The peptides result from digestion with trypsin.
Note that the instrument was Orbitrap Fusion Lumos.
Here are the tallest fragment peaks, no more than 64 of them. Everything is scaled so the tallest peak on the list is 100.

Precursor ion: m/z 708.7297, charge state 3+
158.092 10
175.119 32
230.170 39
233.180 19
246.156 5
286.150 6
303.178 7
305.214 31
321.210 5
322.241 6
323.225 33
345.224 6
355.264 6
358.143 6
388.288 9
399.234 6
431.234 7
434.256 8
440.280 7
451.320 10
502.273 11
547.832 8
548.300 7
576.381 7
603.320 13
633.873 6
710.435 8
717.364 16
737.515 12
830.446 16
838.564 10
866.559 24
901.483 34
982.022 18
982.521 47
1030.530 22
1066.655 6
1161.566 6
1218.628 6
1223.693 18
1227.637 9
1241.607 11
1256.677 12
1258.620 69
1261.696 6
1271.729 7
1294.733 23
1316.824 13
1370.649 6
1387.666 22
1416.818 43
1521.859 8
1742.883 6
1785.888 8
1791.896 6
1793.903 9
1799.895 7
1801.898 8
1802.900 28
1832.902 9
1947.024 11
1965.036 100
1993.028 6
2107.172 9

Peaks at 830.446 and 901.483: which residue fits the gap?
The distance between the peaks is 71.037, which fits the residue mass of alanine (A), 71.037.

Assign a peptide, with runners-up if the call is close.
[TMTpro]-K[TMTpro]EPMEALNTAQGAR, 99%

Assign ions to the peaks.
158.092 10 y_1-NH3
175.119 32 y_1
230.170 39 unknown
233.180 19 unknown
246.156 5 y_2
286.150 6 y_3-NH3
303.178 7 y_3
305.214 31 intact tag
321.210 5 unknown
322.241 6 unknown
323.225 33 unknown
345.224 6 unknown
355.264 6 unknown
358.143 6 internal EPM
388.288 9 unknown
399.234 6 unknown
431.234 7 y_4
434.256 8 unknown
440.280 7 unknown
451.320 10 unknown
502.273 11 y_5
547.832 8 b_4++
548.300 7 unknown
576.381 7 unknown
603.320 13 y_6
633.873 6 unknown
710.435 8 unknown
717.364 16 y_7
737.515 12 b_1
830.446 16 y_8
838.564 10 a_2
866.559 24 b_2
901.483 34 y_9
982.022 18 unknown
982.521 47 unknown
1030.530 22 y_10
1066.655 6 unknown
1161.566 6 y_11
1218.628 6 unknown
1223.693 18 b_5
1227.637 9 unknown
1241.607 11 unknown
1256.677 12 unknown
1258.620 69 y_12
1261.696 6 unknown
1271.729 7 unknown
1294.733 23 b_6
1316.824 13 unknown
1370.649 6 unknown
1387.666 22 y_13
1416.818 43 unknown
1521.859 8 b_8
1742.883 6 unknown
1785.888 8 unknown
1791.896 6 unknown
1793.903 9 unknown
1799.895 7 unknown
1801.898 8 unknown
1802.900 28 unknown
1832.902 9 unknown
1947.024 11 unknown
1965.036 100 unknown
1993.028 6 unknown
2107.172 9 unknown